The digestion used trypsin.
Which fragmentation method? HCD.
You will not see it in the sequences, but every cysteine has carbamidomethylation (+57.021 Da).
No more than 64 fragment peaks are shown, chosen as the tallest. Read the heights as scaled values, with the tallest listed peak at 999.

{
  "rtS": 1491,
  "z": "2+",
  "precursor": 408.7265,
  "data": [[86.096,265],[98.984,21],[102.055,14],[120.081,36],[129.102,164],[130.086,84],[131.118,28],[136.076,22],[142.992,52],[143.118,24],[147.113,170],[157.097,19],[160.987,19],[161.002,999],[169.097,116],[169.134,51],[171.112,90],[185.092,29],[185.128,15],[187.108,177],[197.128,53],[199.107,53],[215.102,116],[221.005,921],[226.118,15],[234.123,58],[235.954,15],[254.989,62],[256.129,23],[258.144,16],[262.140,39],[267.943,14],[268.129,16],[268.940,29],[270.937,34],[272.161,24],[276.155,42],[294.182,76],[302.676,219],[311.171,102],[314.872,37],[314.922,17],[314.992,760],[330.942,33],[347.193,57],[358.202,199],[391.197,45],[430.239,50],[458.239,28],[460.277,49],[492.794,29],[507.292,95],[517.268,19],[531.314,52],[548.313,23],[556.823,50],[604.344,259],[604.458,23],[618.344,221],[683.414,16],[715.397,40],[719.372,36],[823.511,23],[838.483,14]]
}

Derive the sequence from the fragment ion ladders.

The neutral mass is 815.438 Da for the 2+ precursor at m/z 408.7265.

y ladder, read from the C-terminal end, beginning with water plus a proton (19.018):
y1 147.113: +128.095 = K
y2 276.155: +129.042 = E
y3 347.193: +71.038 = A
y4 460.277: +113.084 = L/I
y5 531.314: +71.037 = A
y6 618.344: +87.030 = S
y7 715.397: +97.053 = P
MH+ minus the last y ion: 101.05 = T

Match = TPSAIAEK, mass (calc.) = 815.439 Da. The ladders do not distinguish L from I.

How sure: 99%
Fragment ions: Imm-L/I = 86.10 | Imm-E = 102.06 | y1-H2O = 129.10 | y1-NH3 = 130.09 | y1 = 147.11 | a2 = 171.11 | b2 = 199.11 | int(PSA) = 256.13 | a3 = 258.14 | b3-H2O = 268.13 | int(SAI) = 272.16 | y2 = 276.16 | y3 = 347.19 | y7++ = 358.20 | y4 = 460.28 | y5 = 531.31 | y6 = 618.34 | y7 = 715.40